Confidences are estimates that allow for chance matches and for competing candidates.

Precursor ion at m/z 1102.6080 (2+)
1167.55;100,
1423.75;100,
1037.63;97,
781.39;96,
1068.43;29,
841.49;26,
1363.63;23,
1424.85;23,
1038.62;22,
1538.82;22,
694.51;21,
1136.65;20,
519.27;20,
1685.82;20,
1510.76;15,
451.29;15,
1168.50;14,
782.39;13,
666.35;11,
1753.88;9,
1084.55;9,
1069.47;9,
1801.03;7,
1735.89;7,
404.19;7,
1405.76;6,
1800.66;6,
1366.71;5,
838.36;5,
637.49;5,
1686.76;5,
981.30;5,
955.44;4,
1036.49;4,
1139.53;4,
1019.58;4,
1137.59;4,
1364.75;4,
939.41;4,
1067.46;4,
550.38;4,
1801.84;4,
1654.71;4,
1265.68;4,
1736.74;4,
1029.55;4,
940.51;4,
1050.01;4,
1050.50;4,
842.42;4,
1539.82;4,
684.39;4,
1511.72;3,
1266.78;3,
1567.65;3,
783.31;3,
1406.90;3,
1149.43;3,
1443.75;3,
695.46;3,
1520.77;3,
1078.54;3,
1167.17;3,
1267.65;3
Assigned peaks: 451.29: y1 +K[TMTpro], 550.38: y2 +V, 637.49: y3 +S, 694.51: y4 +G, 841.49: y5 +F, 940.51: y6 +V, 1037.63: y7 +P, 1136.65: y8 +V, 1265.68: y9 +E, 1366.71: y10 +T, 1423.75: y11 +G, 1538.82: y12 +D, 1685.82: y13 +F, 1801.03: y14 +D, 404.19: b1 +[TMTpro]-V, 519.27: b2 +D, 666.35: b3 +F, 781.39: b4 +D, 838.36: b5 +G, 939.41: b6 +T, 1068.43: b7 +E, 1167.55: b8 +V, 1363.63: b10 +PV, 1510.76: b11 +F, 1567.65: b12 +G, 1654.71: b13 +S, 1753.88: b14 +V, 1019.58: y7-H2O, 1405.76: y11-H2O, 1520.77: y12-H2O, 1050.50: b7-H2O, 1735.89: b14-H2O, 1139.53: a8, 695.46: y4 iso1, 782.39: b4 iso1, 842.42: y5 iso1, 1038.62: y7 iso1, 1069.47: b7 iso1, 1137.59: y8 iso1, 1168.50: b8 iso1, 1266.78: y9 iso1, 1364.75: b10 iso1, 1406.90: y11-H2O iso1, 1424.85: y11 iso1, 1511.72: b11 iso1, 1686.76: y13 iso1, 1736.74: b14-H2O iso1, 1801.84: y14 iso1
Match: [TMTpro]-VDFDGTEVPVFGSVK[TMTpro] [very strong, 99%]
PTMs: a TMTpro tag on the N-terminus and a TMTpro tag on K15; Calculated monoisotopic mass: 2203.2022 Da; Share of listed intensity explained: 93%; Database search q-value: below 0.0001; Source protein: Succinate--CoA ligase [ADP-forming] subunit alpha (sucD, A0A291QEC2); Residues whose order the peaks leave open: none

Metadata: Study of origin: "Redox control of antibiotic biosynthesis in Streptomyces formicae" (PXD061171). Origin (species): Streptomyces formicae. Experimental condition: material: whole-cell biomass; medium: SFM agar; time: 5 days growth. Protease used: trypsin. Mass spectrometer Orbitrap Eclipse, fragmentation CID. Expect fragment mass errors of up to 0.5 m/z.